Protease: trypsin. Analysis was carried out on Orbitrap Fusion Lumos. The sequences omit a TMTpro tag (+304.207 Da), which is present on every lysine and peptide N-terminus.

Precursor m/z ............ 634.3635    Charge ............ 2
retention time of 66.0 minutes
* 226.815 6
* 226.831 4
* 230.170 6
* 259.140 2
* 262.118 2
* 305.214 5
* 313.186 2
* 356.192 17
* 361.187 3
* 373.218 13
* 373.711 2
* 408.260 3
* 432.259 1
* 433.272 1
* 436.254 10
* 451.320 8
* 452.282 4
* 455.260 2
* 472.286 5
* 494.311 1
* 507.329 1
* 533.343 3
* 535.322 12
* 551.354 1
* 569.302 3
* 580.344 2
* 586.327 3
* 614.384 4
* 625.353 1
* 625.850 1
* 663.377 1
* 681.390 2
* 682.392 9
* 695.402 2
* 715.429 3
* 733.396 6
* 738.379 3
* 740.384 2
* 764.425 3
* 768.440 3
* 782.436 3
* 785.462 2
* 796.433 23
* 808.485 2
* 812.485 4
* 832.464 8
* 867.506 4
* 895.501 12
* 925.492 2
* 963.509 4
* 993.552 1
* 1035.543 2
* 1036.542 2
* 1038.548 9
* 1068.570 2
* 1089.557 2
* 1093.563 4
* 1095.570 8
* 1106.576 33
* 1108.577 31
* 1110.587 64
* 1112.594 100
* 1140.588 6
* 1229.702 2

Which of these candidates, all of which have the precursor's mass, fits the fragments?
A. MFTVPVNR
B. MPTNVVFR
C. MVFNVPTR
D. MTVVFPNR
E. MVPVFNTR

C
Number of matched b and y ions: 2 for A, 2 for B, 10 for C, 2 for D and 4 for E.

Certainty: 99%
Peaks accounted for: y2-17 (259.140), whole tag (305.214), y3-17 (356.192), VFN internal (361.187), y3 (373.218), a1 (408.260), b1 (436.254), y4-17 (455.260), y4 (472.286), a2 (507.329), b2 (535.322), y5-17 (569.302), y5 (586.327), precursor-18^2 (625.353), precursor-17^2 (625.850), b3 (682.392), y6 (733.396), a4 (768.440), b4 (796.433), y7 (832.464), a5 (867.506), b5 (895.501)